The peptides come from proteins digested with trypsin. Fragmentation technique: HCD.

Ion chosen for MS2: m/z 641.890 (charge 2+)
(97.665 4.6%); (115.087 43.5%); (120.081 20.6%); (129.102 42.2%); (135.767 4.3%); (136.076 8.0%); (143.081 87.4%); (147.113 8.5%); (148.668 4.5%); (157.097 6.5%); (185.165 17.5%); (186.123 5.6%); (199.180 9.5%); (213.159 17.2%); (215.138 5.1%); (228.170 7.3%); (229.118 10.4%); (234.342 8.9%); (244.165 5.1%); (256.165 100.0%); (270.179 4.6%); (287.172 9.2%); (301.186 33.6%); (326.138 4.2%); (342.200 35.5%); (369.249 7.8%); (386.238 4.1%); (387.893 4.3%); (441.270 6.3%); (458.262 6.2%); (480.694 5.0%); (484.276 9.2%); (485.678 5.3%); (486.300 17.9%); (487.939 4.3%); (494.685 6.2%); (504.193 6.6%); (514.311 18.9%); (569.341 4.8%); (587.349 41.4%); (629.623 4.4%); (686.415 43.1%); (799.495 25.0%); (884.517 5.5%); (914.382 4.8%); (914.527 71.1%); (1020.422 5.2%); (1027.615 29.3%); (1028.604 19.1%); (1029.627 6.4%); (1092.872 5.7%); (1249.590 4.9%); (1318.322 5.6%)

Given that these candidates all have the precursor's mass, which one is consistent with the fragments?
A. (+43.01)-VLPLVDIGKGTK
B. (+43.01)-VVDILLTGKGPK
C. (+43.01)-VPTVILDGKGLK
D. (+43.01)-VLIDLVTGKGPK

D, that is, (+43.01)-VLIDLVTGKGPK.

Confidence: confident, 99%
Peak labels: 115.087 (a(1)), 129.102 (y(1)-H2O), 143.081 (b(1)), 147.113 (y(1)), 185.165 (internal-LV-CO), 186.123 (internal-GK), 213.159 (internal-LV), 228.170 (a(2)), 229.118 (internal-ID), 244.165 (y(2)), 256.165 (b(2)), 287.172 (internal-TGK), 301.186 (y(3)), 342.200 (internal-LID), 369.249 (b(3)), 386.238 (internal-VTGK), 441.270 (internal-IDLV), 484.276 (b(4)), 486.300 (y(5)), 514.311 (y(10) 2+), 569.341 (y(6)-H2O), 587.349 (y(6)), 686.415 (y(7)), 799.495 (y(8)), 914.527 (y(9)), 1027.615 (y(10))